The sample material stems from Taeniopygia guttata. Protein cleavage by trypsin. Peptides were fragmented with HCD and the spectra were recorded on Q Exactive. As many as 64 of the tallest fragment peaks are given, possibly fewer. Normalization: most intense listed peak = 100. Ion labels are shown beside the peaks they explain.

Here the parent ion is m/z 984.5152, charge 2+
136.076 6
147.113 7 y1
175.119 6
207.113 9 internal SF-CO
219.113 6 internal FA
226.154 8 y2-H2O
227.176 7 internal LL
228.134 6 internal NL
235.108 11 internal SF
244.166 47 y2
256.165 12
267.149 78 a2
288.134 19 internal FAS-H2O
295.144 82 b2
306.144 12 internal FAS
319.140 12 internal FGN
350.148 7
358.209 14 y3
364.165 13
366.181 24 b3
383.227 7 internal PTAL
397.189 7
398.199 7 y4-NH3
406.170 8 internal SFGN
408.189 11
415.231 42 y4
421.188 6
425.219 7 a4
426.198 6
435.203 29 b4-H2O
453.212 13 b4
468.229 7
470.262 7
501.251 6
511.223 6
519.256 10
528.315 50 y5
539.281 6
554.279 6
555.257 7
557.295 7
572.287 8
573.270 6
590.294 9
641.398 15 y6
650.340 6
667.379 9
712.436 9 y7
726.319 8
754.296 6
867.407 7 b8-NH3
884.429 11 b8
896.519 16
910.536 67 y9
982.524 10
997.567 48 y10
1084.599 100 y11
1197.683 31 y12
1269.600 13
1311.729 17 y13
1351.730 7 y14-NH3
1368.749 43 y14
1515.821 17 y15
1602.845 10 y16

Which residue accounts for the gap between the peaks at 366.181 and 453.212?
The interval measures 87.031 and matches serine (S), residue mass 87.032.

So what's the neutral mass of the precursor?
1967.016 Da, from (m/z − 1.00728) × 2.

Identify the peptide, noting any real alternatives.
FFASFGNLSSPTALLGNPK
Probability correct: 0.99